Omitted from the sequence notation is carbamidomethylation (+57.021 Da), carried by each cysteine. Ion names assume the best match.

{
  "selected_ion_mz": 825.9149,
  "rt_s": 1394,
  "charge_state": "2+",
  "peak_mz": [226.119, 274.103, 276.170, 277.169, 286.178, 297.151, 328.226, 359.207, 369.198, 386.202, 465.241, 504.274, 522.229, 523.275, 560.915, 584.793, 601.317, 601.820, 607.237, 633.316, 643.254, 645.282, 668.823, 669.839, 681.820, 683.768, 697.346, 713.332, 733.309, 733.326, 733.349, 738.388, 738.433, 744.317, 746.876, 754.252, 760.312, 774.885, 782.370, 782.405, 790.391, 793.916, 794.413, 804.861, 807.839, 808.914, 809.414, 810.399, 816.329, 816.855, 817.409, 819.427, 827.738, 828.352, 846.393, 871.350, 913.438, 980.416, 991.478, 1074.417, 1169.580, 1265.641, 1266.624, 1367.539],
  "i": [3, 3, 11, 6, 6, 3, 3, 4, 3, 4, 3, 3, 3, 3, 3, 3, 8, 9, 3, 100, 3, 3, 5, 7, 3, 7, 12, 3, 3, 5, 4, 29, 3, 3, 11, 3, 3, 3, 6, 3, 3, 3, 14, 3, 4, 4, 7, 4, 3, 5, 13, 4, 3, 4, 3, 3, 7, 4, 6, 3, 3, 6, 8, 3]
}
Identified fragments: 633.316 [y11^2+], 738.388 [y6], 817.409 [prec-NH3^2+], 697.346 [y13^2+], 276.170 [y2], 746.876 [y14^2+], 601.820 [y11-CH4SO^2+ isotope], 601.317 [y11-CH4SO^2+], 913.438 [b10], 1265.641 [y11], 386.202 [b5], 297.151 [b4-H2O], 793.916 [prec-CH4SO^2+], 584.793 [y10^2+], 465.241 [b6-H2O], 790.391 [y15^2+], 226.119 [GAP internal], 504.274 [y4]
Shortlist:
- ASVGAPPM(+15.99)SVPHIDTR, probability 99%
Calculated mass: 1649.8195 Da
Share of listed intensity explained: 55%
Bond coverage: 8 of 15
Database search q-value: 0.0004

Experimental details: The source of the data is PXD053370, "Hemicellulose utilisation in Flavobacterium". Organism(s): Flavobacterium sp. F52. Cleaved with trypsin. Acquired on Orbitrap Fusion.